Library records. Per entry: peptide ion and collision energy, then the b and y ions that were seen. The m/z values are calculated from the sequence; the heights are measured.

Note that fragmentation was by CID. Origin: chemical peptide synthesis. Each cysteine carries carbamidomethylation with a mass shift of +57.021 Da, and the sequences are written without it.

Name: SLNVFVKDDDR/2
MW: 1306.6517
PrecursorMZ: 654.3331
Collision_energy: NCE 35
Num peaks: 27
201.123 3 b2
290.146 82 y2
315.166 19 b3
324.651 1 y5++
374.185 1 y6++
405.173 20 y3
414.235 14 b4
447.719 5 y7++
452.250 1 b8++
497.254 11 y8++
509.764 1 b9++
520.200 26 y4
554.275 51 y9++
561.303 11 b5
567.277 1 b10++
610.817 5 y10++
648.295 28 y5
660.372 5 b6
747.363 54 y6
788.466 1 b7
894.432 97 y7
903.493 18 b8
993.500 15 y8
1018.520 100 b9
1107.543 11 y9
1133.547 19 b10
1220.627 1 y10

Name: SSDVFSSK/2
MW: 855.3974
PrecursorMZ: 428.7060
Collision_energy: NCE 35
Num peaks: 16
147.113 12 y1
175.071 28 b2
234.145 3 y2
284.160 1 y5++
290.098 14 b3
321.177 14 y3
341.674 2 y6++
385.190 5 y7++
389.167 21 b4
468.245 47 y4
536.235 7 b5
567.314 24 y5
623.267 2 b6
682.341 100 y6
710.299 2 b7
769.373 6 y7

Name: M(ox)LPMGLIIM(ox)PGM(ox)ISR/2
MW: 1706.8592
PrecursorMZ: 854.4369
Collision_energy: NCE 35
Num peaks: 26
262.151 1 y2
358.180 3 b3
375.235 7 y3
468.736 1 y8++
489.220 2 b4
522.270 5 y4
525.278 2 y9++
546.241 30 b5
579.292 3 y5
659.326 49 b6
675.851 9 y12++
676.345 60 y6
724.377 17 y13++
772.410 29 b7
780.919 2 y14++
823.380 100 y7
885.494 26 b8
936.464 38 y8
1032.529 18 b9
1049.548 56 y9
1129.582 2 b10
1162.632 50 y10
1186.603 3 b11
1219.654 5 y11
1333.639 11 b12
1447.747 6 y13

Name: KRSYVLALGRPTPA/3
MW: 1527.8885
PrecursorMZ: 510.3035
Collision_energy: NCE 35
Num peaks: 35
187.108 16 y2
268.153 1 b4++
271.158 1 y5++
285.203 2 b2
288.155 1 y3
299.669 1 y6++
317.687 4 b5++
356.211 13 y7++
372.235 1 b3
374.229 24 b6++
385.208 5 y4
391.730 7 y8++
448.272 9 y9++
466.290 81 b8++
494.801 6 b9++
497.806 1 y10++
535.299 3 b4
541.309 5 y5
572.851 28 b10++
579.338 1 y11++
598.331 100 y6
621.378 2 b11++
634.367 12 b5
671.901 82 b12++
700.904 4 y13++
711.415 49 y7
720.428 12 b13++
747.451 14 b6
782.452 30 y8
818.488 17 b7
895.536 3 y9
931.572 1 b8
988.594 1 b9
994.604 1 y10
1157.668 1 y11

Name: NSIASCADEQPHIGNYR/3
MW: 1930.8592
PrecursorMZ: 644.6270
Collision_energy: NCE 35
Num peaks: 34
202.082 1 b2
255.127 1 y4++
311.669 3 y5++
315.166 16 b3
338.182 1 y2
380.198 1 y6++
386.203 5 b4
428.725 4 y7++
452.225 1 y3
473.235 2 b5
492.754 5 y8++
509.247 3 y4
557.275 4 y9++
614.789 12 y10++
622.331 3 y5
633.266 11 b6
650.307 1 y11++
655.775 1 b12++
704.303 1 b7
730.323 13 y12++
740.828 2 b14++
759.390 3 y6
773.839 46 y13++
797.849 5 b15++
809.357 100 y14++
819.330 6 b8
856.442 6 y7
865.899 22 y15++
879.381 2 b16++
909.415 1 y16++
948.373 2 b9
984.501 1 y8
1076.431 1 b10
1113.544 1 y9

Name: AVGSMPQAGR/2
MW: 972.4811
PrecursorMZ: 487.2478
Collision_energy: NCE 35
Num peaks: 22
171.113 11 b2
175.119 1 y1
228.134 3 b3
232.140 2 y2
264.648 3 y5++
303.178 3 y3
315.166 7 b4
330.168 3 y6++
373.684 1 y7++
402.195 15 y8++
431.236 2 y4
446.207 35 b5
451.729 5 y9++
528.289 100 y5
543.260 1 b6
659.329 15 y6
671.318 2 b7
742.355 2 b8
746.361 6 y7
799.377 1 b9
803.383 62 y8
902.451 1 y9

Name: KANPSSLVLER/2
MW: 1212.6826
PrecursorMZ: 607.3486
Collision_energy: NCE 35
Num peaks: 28
175.119 2 y1
200.139 3 b2
293.153 1 b6++
304.162 3 y2
314.182 7 b3
315.203 1 y5++
349.695 1 b7++
358.719 1 y6++
399.229 1 b8++
402.235 1 y7++
411.235 1 b4
417.246 10 y3
450.761 9 y8++
507.783 5 y9++
516.314 11 y4
520.293 1 b10++
543.301 1 y10++
585.299 2 b6
629.398 7 y5
698.383 3 b7
716.430 13 y6
797.452 6 b8
803.462 11 y7
900.515 100 y8
910.536 3 b9
1014.558 40 y9
1039.578 8 b10
1085.595 43 y10

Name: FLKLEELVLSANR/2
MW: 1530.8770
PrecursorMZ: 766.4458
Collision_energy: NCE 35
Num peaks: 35
261.160 4 b2
289.162 5 y2
330.195 1 y6++
360.199 12 y3
386.737 1 y7++
389.255 7 b3
437.258 1 b7++
447.231 72 y4
451.259 1 y8++
486.792 1 b8++
502.339 38 b4
515.780 1 y9++
543.334 2 b9++
560.315 68 y5
572.322 1 y10++
586.850 1 b10++
622.368 5 b11++
631.381 35 b5
636.370 100 y11++
659.383 58 y6
679.390 3 b12++
692.912 12 y12++
760.424 5 b6
772.468 23 y7
873.508 28 b7
901.510 54 y8
972.576 42 b8
1030.553 93 y9
1085.661 49 b9
1143.637 79 y10
1172.693 17 b10
1243.730 3 b11
1271.732 11 y11
1357.773 5 b12
1384.816 1 y12

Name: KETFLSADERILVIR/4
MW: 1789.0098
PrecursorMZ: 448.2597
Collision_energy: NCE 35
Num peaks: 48
144.605 1 y2++
175.119 2 y1
180.100 1 b3++
194.139 1 y3++
250.681 2 y4++
253.634 2 b4++
257.185 1 y6+++
258.145 1 b2
288.203 3 y2
300.199 1 y7+++
307.223 1 y5++
310.176 11 b5++
338.542 1 y8+++
353.692 8 b6++
359.193 2 b3
362.221 13 y9+++
385.274 5 y6++
387.271 7 y3
389.211 2 b7++
391.231 53 y10+++
393.200 2 b10+++
428.926 15 y11+++
430.894 6 b11+++
449.795 6 y7++
468.589 5 b12+++
477.949 1 y12+++
500.355 5 y4
501.612 2 b13+++
506.261 34 b4
507.309 49 y8++
511.245 1 b9++
511.631 1 y13+++
539.307 1 b14+++
542.827 44 y9++
586.343 100 y10++
589.296 5 b10++
613.440 1 y5
619.345 18 b5
645.838 4 b11++
702.380 1 b12++
706.377 5 b6
716.420 1 y12++
769.541 1 y6
777.414 1 b7
808.456 1 b14++
831.465 1 y14++
892.441 1 b8
1013.610 1 y8

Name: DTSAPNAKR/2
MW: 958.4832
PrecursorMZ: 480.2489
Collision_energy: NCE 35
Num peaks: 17
175.119 4 y1
217.082 2 b2
293.177 1 y5++
303.214 1 y2
304.114 1 b3
328.696 1 y6++
372.212 4 y7++
374.251 1 y3
375.151 1 b4
393.193 1 b8++
422.735 100 y8++
488.294 1 y4
585.347 1 y5
656.384 1 y6
657.284 1 b7
743.416 1 y7
785.379 1 b8

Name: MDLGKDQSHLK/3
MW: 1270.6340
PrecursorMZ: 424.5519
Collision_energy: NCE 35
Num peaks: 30
147.113 1 y1
199.132 1 y3++
242.648 1 y4++
247.075 15 b2
260.197 1 y2
273.141 1 b5++
306.677 2 y5++
330.655 1 b6++
360.159 3 b3
364.190 1 y6++
394.684 1 b7++
397.256 1 y3
417.180 1 b4
428.238 1 y7++
438.200 1 b8++
456.749 18 y8++
484.288 2 y4
506.729 1 b9++
513.291 100 y9++
545.275 1 b5
563.271 4 b10++
570.804 75 y10++
612.346 1 y5
660.302 1 b6
727.373 2 y6
788.361 1 b7
855.468 1 y7
875.393 1 b8
912.490 1 y8
1012.452 1 b9

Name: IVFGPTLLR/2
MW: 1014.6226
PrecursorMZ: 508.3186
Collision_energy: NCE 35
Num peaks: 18
175.119 1 y1
213.160 27 b2
288.203 1 y2
300.197 4 y5++
328.708 1 y6++
360.228 6 b3
401.287 1 y3
402.242 34 y7++
417.250 8 b4
451.777 2 y8++
502.335 1 y4
599.388 17 y5
615.350 1 b6
656.409 18 y6
728.434 1 b7
803.477 100 y7
841.518 1 b8
902.546 1 y8

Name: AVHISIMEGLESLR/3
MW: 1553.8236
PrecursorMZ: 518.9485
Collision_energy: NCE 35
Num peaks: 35
171.113 2 b2
175.119 3 y1
188.121 1 y3++
211.132 1 b4++
252.642 1 y4++
288.203 6 y2
308.172 1 b3
309.184 8 y5++
311.190 1 b6++
337.695 12 y6++
375.235 41 y3
376.710 12 b7++
402.217 11 y7++
421.256 1 b4
441.231 33 b8++
467.737 10 y8++
469.742 27 b9++
504.278 100 y4
508.288 2 b5
526.284 9 b10++
567.795 1 y10++
590.805 43 b11++
617.362 12 y5
621.372 7 b6
624.337 1 y11++
634.321 11 b12++
674.383 32 y6
690.863 5 b13++
742.401 1 y13++
752.412 10 b7
803.426 13 y7
881.455 14 b8
934.466 1 y8
938.476 21 b9
1051.560 3 b10

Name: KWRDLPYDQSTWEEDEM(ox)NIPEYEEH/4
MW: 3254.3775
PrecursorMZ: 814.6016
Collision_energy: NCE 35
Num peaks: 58
266.154 1 b6+++
285.119 1 y2
289.116 1 y4++
350.200 1 b5++
398.727 3 b6++
402.164 15 y6++
414.162 2 y3
430.547 1 b10+++
458.706 1 y7++
471.283 1 b3
480.259 2 b7++
526.256 2 b12+++
537.772 1 b8++
569.271 3 b13+++
577.225 4 y4
586.310 2 b4
589.245 3 y9++
601.801 5 b9++
612.285 1 b14+++
645.317 1 b10++
650.627 3 b15+++
693.641 2 b16+++
695.841 5 b11++
699.394 9 b5
706.268 5 y5
742.653 4 b17+++
775.801 4 y12++
796.446 19 b6
803.321 100 y6
840.323 3 y13++
850.713 1 b20+++
853.402 4 b13++
893.727 1 b21+++
916.405 8 y7
917.923 6 b14++
933.362 2 y14++
948.082 8 b22+++
959.510 8 b7
975.437 7 b15++
981.075 3 y23+++
983.886 2 y15++
991.096 4 b23+++
1027.402 1 y16++
1030.448 2 y8
1034.110 3 b24+++
1039.958 3 b16++
1043.101 1 y24+++
1074.537 4 b8
1091.431 1 y17++
1113.476 4 b17++
1170.497 22 b18++
1177.483 1 y9
1202.595 1 b9
1227.039 22 b19++
1230.476 1 y19++
1289.627 1 b10
1306.526 1 y10
1705.797 1 b13